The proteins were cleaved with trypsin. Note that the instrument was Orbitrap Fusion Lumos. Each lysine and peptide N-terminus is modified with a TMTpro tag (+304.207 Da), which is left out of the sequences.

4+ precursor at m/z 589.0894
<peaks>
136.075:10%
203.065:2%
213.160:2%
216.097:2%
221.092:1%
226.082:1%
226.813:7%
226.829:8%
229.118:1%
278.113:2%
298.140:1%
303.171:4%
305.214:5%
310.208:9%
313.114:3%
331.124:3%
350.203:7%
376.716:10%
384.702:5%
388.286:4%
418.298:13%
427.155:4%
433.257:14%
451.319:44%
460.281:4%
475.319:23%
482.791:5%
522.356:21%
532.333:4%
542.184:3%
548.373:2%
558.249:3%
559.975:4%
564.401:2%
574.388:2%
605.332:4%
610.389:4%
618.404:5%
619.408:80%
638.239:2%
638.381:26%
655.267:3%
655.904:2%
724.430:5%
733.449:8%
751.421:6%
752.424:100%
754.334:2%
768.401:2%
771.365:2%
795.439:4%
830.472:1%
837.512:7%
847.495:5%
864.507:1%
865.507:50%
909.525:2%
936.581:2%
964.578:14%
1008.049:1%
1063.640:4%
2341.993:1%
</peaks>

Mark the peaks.
451.319	y1
522.356	y2
619.408	y3
310.208	y3++
733.449	y4
847.495	y5
418.298	b1
475.319	b2
638.381	b3
752.424	b4
865.507	b5
964.578	b6
1063.640	b7
830.472	y5-NH3
610.389	a3
724.430	a4
837.512	a5
936.581	a6
203.065	int DS
213.160	int LV
216.097	int SQ
221.092	int GY
229.118	int LD
278.113	int YN
313.114	int DSQ-H2O
331.124	int DSQ
136.075	imm. Y
305.214	whole tag

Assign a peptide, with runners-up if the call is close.
  LGYNLVVLDSQNNPAK: 0.99

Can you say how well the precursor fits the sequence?
Calculation gives m/z 589.0897, hence an error of -0.6 ppm.

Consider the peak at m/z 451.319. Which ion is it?
The peak at m/z 451.319 belongs to y1, i.e. the last residue (K), charge 1+.

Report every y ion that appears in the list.
y1, y2, y3, y4 and y5.

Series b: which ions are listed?
b1, b2, b3, b4, b5, b6 and b7.